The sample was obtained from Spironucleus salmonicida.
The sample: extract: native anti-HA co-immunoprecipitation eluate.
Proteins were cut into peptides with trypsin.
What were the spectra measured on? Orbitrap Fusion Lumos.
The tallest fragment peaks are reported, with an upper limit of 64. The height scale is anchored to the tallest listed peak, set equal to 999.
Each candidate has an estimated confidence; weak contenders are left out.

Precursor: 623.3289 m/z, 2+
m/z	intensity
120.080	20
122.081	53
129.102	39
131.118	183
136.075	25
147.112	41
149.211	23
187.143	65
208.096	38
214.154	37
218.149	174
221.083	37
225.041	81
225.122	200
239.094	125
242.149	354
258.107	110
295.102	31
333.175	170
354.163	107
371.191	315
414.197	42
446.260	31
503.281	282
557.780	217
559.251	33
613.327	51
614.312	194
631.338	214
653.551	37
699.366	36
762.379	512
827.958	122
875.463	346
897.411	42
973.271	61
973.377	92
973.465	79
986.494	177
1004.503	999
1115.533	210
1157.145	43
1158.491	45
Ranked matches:
- IQELMQGLDAK (firm)
Chemical formula: C53H92N14O18S
Mass error: -0.2 ppm
Bonds covered: 9 of 10
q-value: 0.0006
From protein: Hydin-like protein (SS50377_14303, V6LPU5)
Residues: 3391-3401
Species: Spironucleus salmonicida
Precursor neutral mass: 1244.643 Da
Assigned peaks: y(1)+ = 147.112, y(2)+ = 218.149, y(3)+ = 333.175, y(4)+ = 446.260, y(5)+ = 503.281, y(6)+ = 631.338, y(7)+ = 762.379, y(8)+ = 875.463, y(9)+ = 1004.503, b(2)+ = 242.149, b(3)+ = 371.191, y(1)-H2O+ = 129.102, y(6)-H2O+ = 613.327, y(9)-H2O+ = 986.494, y(10)-NH3+ = 1115.533, y(10)-H2O++ = 557.780, b(2)-NH3+ = 225.122, b(3)-NH3+ = 354.163, a(2)+ = 214.154, int QE = 258.107, int QGLD = 414.197